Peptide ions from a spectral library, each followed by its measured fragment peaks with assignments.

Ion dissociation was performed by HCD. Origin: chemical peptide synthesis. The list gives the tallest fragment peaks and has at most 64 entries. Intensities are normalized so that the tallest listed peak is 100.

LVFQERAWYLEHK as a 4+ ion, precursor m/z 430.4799
• 110.071 → 10 = imm(H),
• 120.081 → 74 = imm(F),
• 129.102 → 21 = y1-H2O,
• 136.076 → 17 = imm(Y),
• 147.113 → 20 = y1,
• 165.102 → 11,
• 173.128 → 9,
• 185.165 → 73 = a2,
• 187.107 → 13,
• 201.123 → 32,
• 213.160 → 23 = b2,
• 219.149 → 18 = internal VF-CO,
• 227.175 → 9,
• 229.118 → 16,
• 233.164 → 49,
• 247.143 → 8 = internal VF,
• 257.139 → 10,
• 261.159 → 22,
• 276.133 → 10 = internal FQ,
• 284.171 → 10 = y2,
• 285.135 → 20,
• 329.170 → 24,
• 355.692 → 8,
• 364.697 → 11,
• 368.903 → 25,
• 369.904 → 96,
• 370.902 → 41,
• 373.671 → 9,
• 395.203 → 10 = y3-H2O,
• 395.703 → 11,
• 402.715 → 11,
• 413.214 → 9 = y3,
• 421.240 → 10,
• 461.250 → 10,
• 477.235 → 8,
• 491.239 → 8,
• 491.575 → 11,
• 496.916 → 9,
• 497.247 → 14,
• 502.921 → 100 = y11(3+),
• 515.317 → 9,
• 526.298 → 13 = y4,
• 534.267 → 9 = internal AWYL,
• 535.273 → 10,
• 535.944 → 16 = y12(3+),
• 536.277 → 21 = y12(3+) iso1,
• 574.336 → 15,
• 575.357 → 22,
• 598.266 → 50,
• 599.266 → 50,
• 607.308 → 8 = y9-H2O(2+),
• 607.811 → 8 = y9-H2O(2+) iso1,
• 616.314 → 61 = y9(2+),
• 631.370 → 30,
• 656.378 → 10,
• 662.826 → 8,
• 671.338 → 18 = y10-H2O(2+),
• 671.828 → 23 = y10-NH3(2+),
• 680.343 → 80 = y10(2+),
• 689.362 → 11 = y5,
• 689.827 → 9,
• 745.333 → 14,
• 746.401 → 18,
• 753.876 → 28 = y11(2+)
Confidence: 0.99

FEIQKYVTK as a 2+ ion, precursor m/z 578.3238
• 120.081 → 13 = imm(F),
• 129.103 → 10 = y1-H2O,
• 130.087 → 5 = y1-NH3,
• 144.638 → 6,
• 144.652 → 3,
• 147.113 → 25 = y1,
• 186.091 → 1,
• 230.149 → 5 = y2-H2O,
• 242.149 → 6 = internal IQ,
• 248.161 → 36 = y2,
• 249.124 → 43 = a2,
• 249.160 → 2,
• 256.944 → 2,
• 257.003 → 2,
• 257.046 → 2,
• 257.079 → 3,
• 257.158 → 2,
• 257.220 → 2,
• 257.384 → 2,
• 277.119 → 100 = b2,
• 347.231 → 9 = y3,
• 370.246 → 2 = internal IQK,
• 390.204 → 17 = b3,
• 407.232 → 2,
• 431.267 → 2 = y7-H2O(2+),
• 440.269 → 84 = y7(2+),
• 492.282 → 2 = y4-H2O,
• 495.784 → 6 = y8-H2O(2+),
• 504.792 → 31 = y8(2+),
• 510.295 → 21 = y4,
• 518.265 → 9 = b4,
• 519.276 → 3,
• 532.808 → 1,
• 533.297 → 1,
• 549.793 → 3,
• 555.828 → 4,
• 556.326 → 5,
• 556.804 → 3,
• 557.294 → 1,
• 560.314 → 19,
• 569.322 → 29 = parent-H2O(2+),
• 569.819 → 33 = parent-NH3(2+),
• 570.313 → 10,
• 574.471 → 2,
• 582.222 → 2,
• 620.352 → 2,
• 632.382 → 2,
• 638.388 → 22 = y5,
• 639.401 → 5,
• 646.356 → 5 = b5,
• 733.427 → 1,
• 748.436 → 2 = y6-H2O,
• 749.433 → 4,
• 766.449 → 36 = y6,
• 809.412 → 6 = b6,
• 861.531 → 1 = y7-H2O,
• 862.511 → 1 = y7-NH3,
• 879.533 → 50 = y7,
• 908.487 → 19 = b7,
• 909.505 → 7,
• 991.525 → 3 = b8-H2O,
• 1008.594 → 3,
• 1009.545 → 14 = b8,
• 1027.557 → 2
Confidence: 0.99

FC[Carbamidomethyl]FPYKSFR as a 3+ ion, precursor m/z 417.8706
• 120.081 → 100 = imm(F),
• 129.102 → 14,
• 133.043 → 2 = imm(C(cam)),
• 136.076 → 7 = imm(Y),
• 165.102 → 23,
• 175.119 → 4 = y1,
• 189.102 → 1,
• 191.118 → 3,
• 217.097 → 4,
• 217.133 → 4 = internal FP-CO,
• 233.128 → 4 = internal PY-CO,
• 245.128 → 3 = internal FP,
• 260.647 → 2 = y4-NH3(2+),
• 261.123 → 3 = internal PY,
• 263.085 → 2,
• 269.160 → 2 = y4(2+),
• 280.111 → 35 = a2,
• 291.079 → 5,
• 292.165 → 1 = internal YK,
• 308.106 → 26 = b2,
• 322.187 → 3 = y2,
• 342.144 → 2,
• 350.692 → 4 = y5(2+),
• 364.165 → 4,
• 368.847 → 1 = y8(3+),
• 389.219 → 3 = internal PYK,
• 390.215 → 1 = y6-H2O(2+),
• 399.219 → 62 = y6(2+),
• 405.158 → 2 = internal C[Carbamidomethyl]FP,
• 406.191 → 2,
• 406.520 → 3,
• 408.191 → 2 = internal FPY,
• 409.219 → 34 = y3,
• 412.198 → 1 = parent-NH3(3+),
• 455.174 → 5 = b3,
• 463.748 → 4 = y7-H2O(2+),
• 472.753 → 81 = y7(2+),
• 492.273 → 1,
• 501.278 → 5,
• 537.314 → 18 = y4,
• 543.763 → 4 = y8-H2O(2+),
• 544.256 → 9 = y8-NH3(2+),
• 552.228 → 4 = b4,
• 552.768 → 93 = y8(2+),
• 700.377 → 13 = y5,
• 797.430 → 41 = y6
Confidence: 0.99

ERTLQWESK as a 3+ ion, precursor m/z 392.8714
• 110.071 → 15,
• 120.081 → 33,
• 129.066 → 8,
• 129.102 → 82 = y1-H2O,
• 130.065 → 13,
• 130.086 → 20 = y1-NH3,
• 136.076 → 19,
• 143.118 → 10,
• 146.060 → 7,
• 147.113 → 35 = y1,
• 159.092 → 37 = imm(W),
• 171.113 → 11,
• 173.092 → 10 = y3-H2O(2+),
• 173.128 → 26,
• 175.119 → 31,
• 184.606 → 35,
• 201.123 → 16,
• 207.113 → 10,
• 216.134 → 11 = y2-H2O,
• 227.642 → 34,
• 233.164 → 8,
• 234.145 → 67 = y2,
• 235.108 → 8,
• 236.647 → 15,
• 244.166 → 8,
• 266.623 → 18 = y4-NH3(2+),
• 268.140 → 8 = b2-H2O,
• 270.123 → 9,
• 298.119 → 14,
• 300.676 → 8,
• 312.177 → 9,
• 330.161 → 11 = y5-H2O(2+),
• 336.189 → 19,
• 341.192 → 9,
• 345.177 → 32 = y3-H2O,
• 359.202 → 8 = a3,
• 363.187 → 34 = y3,
• 365.194 → 10,
• 369.188 → 54 = b3-H2O,
• 371.540 → 7,
• 373.559 → 12,
• 375.201 → 9,
• 376.198 → 24,
• 387.198 → 38 = b3,
• 400.230 → 32,
• 472.286 → 9 = a4,
• 479.256 → 9,
• 482.272 → 46 = b4-H2O,
• 496.808 → 11,
• 499.299 → 37 = internal RTLQ,
• 500.281 → 61 = b4,
• 510.264 → 9,
• 517.308 → 24,
• 518.828 → 14,
• 531.786 → 9,
• 549.265 → 100 = y4,
• 553.838 → 11,
• 600.334 → 10,
• 610.329 → 14 = b5-H2O,
• 614.323 → 13,
• 628.341 → 36 = b5,
• 660.298 → 62 = y5-NH3,
• 671.373 → 12,
• 677.325 → 12 = y5
Confidence: 0.99

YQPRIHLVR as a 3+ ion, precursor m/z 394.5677
• 136.076 → 15 = imm(Y),
• 175.119 → 1 = y1,
• 181.097 → 9,
• 275.103 → 3 = b2-NH3,
• 292.129 → 8 = b2,
• 297.528 → 1 = y7(3+),
• 334.541 → 1,
• 382.889 → 4,
• 387.271 → 1 = y3,
• 388.893 → 1 = parent-NH3(3+),
• 437.275 → 2 = y7-NH3(2+),
• 445.787 → 100 = y7(2+),
• 501.305 → 4 = y8-NH3(2+),
• 509.817 → 7 = y8(2+)
Confidence: 0.99